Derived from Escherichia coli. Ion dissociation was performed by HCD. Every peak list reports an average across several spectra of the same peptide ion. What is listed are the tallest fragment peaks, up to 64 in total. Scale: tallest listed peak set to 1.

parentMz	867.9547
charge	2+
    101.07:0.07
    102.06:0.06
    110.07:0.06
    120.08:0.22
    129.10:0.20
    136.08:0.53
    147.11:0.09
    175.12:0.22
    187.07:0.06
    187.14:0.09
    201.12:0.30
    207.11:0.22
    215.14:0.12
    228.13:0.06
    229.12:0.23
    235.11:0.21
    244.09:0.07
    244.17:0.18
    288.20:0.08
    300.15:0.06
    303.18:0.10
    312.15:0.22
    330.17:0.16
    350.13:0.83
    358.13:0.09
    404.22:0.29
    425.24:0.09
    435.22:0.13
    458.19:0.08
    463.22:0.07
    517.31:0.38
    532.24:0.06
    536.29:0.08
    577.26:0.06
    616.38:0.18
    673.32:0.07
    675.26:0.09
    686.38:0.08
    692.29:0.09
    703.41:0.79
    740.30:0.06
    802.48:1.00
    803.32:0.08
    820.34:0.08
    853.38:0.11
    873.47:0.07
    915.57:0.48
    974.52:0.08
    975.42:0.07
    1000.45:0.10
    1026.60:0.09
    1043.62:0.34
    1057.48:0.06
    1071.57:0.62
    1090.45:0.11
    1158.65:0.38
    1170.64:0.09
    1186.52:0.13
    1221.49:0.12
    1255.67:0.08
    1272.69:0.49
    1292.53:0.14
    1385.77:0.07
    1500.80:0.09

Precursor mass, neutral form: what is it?
Take the m/z, subtract 1.00728, multiply what remains by 2, and you get 1733.895 Da.

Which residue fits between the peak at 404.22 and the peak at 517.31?
For a gap of 113.09, the match is leucine or isoleucine (L/I), with residue mass 113.08.

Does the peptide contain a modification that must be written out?
Negative.

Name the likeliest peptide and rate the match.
{"YADLNDQIVSVLTQR": "high"}

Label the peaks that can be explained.
imm(Q) = 101.07 | imm(Y) = 136.08 | y1 = 175.12 | AD internal = 187.07 | LT-CO internal = 187.14 | DL-CO internal = 201.12 | a2 = 207.11 | LT internal = 215.14 | LN internal = 228.13 | DL internal = 229.12 | b2 = 235.11 | DQ internal = 244.09 | ADL internal = 300.15 | y2 = 303.18 | b3 = 350.13 | NDQ internal = 358.13 | y3 = 404.22 | a4 = 435.22 | DLND internal = 458.19 | b4 = 463.22 | y4 = 517.31 | b5 = 577.26 | y5 = 616.38 | b6-NH3 = 675.26 | y6-NH3 = 686.38 | b6 = 692.29 | y6 = 703.41 | y7 = 802.48 | b7-NH3 = 803.32 | b7 = 820.34 | y8 = 915.57 | y9-NH3 = 1026.60 | y9 = 1043.62 | y10 = 1158.65 | y11-NH3 = 1255.67 | y11 = 1272.69 | y12 = 1385.77 | y13 = 1500.80

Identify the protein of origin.
Uncharacterized protein GfcC (gfcC, P75883), residues 231 to 245.